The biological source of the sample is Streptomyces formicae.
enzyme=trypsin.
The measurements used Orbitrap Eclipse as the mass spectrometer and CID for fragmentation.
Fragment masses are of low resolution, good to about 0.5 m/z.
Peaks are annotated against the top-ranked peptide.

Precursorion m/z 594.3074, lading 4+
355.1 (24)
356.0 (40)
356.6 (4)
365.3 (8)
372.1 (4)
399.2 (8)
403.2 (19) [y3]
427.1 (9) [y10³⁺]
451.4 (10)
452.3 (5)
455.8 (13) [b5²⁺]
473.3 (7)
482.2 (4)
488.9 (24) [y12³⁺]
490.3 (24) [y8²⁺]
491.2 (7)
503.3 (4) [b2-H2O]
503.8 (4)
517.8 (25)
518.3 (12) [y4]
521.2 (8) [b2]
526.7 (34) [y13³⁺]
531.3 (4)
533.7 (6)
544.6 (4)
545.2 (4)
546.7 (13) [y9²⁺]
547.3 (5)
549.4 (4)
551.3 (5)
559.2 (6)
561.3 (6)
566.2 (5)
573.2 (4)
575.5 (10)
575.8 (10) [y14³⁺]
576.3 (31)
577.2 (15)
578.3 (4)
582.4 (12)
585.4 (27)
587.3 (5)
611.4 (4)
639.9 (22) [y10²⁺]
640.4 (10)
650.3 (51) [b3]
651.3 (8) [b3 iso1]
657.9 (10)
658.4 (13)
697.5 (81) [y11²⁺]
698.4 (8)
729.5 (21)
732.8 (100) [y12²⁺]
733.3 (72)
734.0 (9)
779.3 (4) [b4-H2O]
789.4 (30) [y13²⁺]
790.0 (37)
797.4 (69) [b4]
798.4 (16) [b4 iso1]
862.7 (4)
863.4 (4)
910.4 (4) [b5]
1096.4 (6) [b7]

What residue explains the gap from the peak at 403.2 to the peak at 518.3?
The peaks are 115.1 apart, matching aspartate (D) with residue mass 115.0.

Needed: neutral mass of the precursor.
Applying (m/z − 1.00728) × 4 yields 2373.200 Da.

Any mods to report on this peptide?
Yes, it bears a TMTpro tag on the N-terminus.

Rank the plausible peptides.
1. (tmtpro)-SEEFLADWLHARPDIRD, confident, 99%

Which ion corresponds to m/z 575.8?
The peak at m/z 575.8 is y14³⁺: the last 14 residues (FLADWLHARPDIRD), charge 3+.

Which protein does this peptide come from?
L-fuco-beta-pyranose dehydrogenase (KY5_1356c, A0A291Q4I1), residues 74 to 90.

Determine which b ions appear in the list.
b2, b3, b4, b5 and b7.